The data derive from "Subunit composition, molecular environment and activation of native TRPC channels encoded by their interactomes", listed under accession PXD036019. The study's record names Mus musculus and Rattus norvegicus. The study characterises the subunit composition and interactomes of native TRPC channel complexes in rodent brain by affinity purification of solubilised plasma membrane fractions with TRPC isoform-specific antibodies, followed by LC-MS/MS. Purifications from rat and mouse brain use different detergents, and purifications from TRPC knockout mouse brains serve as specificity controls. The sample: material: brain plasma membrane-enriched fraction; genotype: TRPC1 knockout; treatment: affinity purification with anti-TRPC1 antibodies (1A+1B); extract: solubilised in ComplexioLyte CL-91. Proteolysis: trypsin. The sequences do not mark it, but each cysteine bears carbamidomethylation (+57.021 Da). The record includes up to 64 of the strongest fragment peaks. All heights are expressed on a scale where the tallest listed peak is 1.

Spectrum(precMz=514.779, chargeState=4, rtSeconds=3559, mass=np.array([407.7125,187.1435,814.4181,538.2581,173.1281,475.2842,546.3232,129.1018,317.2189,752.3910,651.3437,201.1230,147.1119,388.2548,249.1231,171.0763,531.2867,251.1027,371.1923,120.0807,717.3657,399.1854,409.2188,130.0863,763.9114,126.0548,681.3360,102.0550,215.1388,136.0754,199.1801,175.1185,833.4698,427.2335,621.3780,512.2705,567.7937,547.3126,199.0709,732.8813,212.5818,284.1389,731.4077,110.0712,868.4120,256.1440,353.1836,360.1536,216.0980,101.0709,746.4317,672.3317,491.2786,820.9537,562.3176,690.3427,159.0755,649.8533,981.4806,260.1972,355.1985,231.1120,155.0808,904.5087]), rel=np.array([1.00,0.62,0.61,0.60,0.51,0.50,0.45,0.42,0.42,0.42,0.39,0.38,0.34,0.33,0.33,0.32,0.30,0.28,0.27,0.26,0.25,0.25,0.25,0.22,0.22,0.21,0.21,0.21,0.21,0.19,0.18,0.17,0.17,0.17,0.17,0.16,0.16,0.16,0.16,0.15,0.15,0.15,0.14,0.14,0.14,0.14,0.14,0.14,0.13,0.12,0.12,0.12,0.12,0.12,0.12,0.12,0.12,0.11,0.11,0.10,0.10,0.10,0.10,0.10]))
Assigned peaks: {"102.0550": "a1", "110.0712": "imm. H", "129.1018": "y1-H2O", "130.0863": "y1-NH3", "147.1119": "y1", "199.0709": "b2-H2O", "216.0980": "internal SAG", "260.1972": "y2", "317.2189": "y3", "388.2548": "y4", "399.1854": "b4-H2O", "475.2842": "y5", "512.2705": "b5-H2O", "546.3232": "y6", "547.3126": "y16 3+", "567.7937": "b10-H2O 2+", "649.8533": "y13 2+", "690.3427": "b13-H2O 2+", "746.4317": "y8", "763.9114": "y15 2+", "833.4698": "y9", "904.5087": "y10"}
Proposed peptide: ESSLIDLKEHASSLASAGLK (very strong, 99%)
Mods: none
Matched intensity: 32%
Probably mixed in: EFTLEFSR [z=2] - y1 175.1185, y3 409.2188, y4 538.2581, y5 651.3437, y6 752.3910